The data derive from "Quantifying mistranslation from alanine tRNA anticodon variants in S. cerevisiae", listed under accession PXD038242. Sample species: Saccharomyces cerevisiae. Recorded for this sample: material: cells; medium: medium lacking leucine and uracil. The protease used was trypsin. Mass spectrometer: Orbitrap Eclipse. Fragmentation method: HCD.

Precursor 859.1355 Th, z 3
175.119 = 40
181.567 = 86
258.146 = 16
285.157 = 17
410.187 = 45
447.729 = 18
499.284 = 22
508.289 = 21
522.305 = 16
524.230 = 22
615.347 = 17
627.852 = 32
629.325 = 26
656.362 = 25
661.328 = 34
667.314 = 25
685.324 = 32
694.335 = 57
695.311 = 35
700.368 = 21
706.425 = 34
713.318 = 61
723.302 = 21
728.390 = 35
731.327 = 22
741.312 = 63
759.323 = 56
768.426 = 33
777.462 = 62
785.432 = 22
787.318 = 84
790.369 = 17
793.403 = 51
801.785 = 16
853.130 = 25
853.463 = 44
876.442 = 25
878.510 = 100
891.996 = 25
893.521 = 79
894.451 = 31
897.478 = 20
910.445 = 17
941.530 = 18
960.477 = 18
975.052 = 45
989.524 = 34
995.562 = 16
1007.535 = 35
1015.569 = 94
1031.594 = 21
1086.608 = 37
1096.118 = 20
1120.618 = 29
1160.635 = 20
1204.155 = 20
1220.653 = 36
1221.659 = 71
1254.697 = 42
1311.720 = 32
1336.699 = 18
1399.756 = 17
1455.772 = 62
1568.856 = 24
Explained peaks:
| m/z | ion |
|---|---|
| 175.119 | y1 |
| 258.146 | int. IGS |
| 285.157 | int. NK[+42.0106] |
| 410.187 | b3 |
| 447.729 | b7(2+) |
| 499.284 | y9-18(2+) |
| 508.289 | y9(2+) |
| 522.305 | y4 |
| 524.230 | b4 |
| 627.852 | y12(2+) |
| 656.362 | y13(2+) |
| 694.335 | b5 |
| 706.425 | y6 |
| 728.390 | y15(2+) |
| 768.426 | y22(3+) |
| 777.462 | y7 |
| 793.403 | b6 |
| 853.130 | parent-18(3+) |
| 853.463 | parent-17(3+) |
| 876.442 | b7-18 |
| 878.510 | y8 |
| 891.996 | y18(2+) |
| 894.451 | b7 |
| 941.530 | y19(2+) |
| 989.524 | b8-18 |
| 1007.535 | b8 |
| 1015.569 | y9 |
| 1086.608 | y10 |
| 1120.618 | b9 |
| 1254.697 | y12 |
| 1311.720 | y13 |
| 1455.772 | y15 |
| 1568.856 | y16 |
Best candidate: [+42.0106]-MVHNK[+42.0106]VTIIGSGPAAHTAAIYLAR - near certain
Mods: acetylation on the N-terminus and acetylation on K5
Mass error: +4.1 ppm
Explained intensity: 53%
Bonds covered: 17 of 23
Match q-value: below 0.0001
Organism: Saccharomyces cerevisiae
Measured neutral mass: 2574.385 Da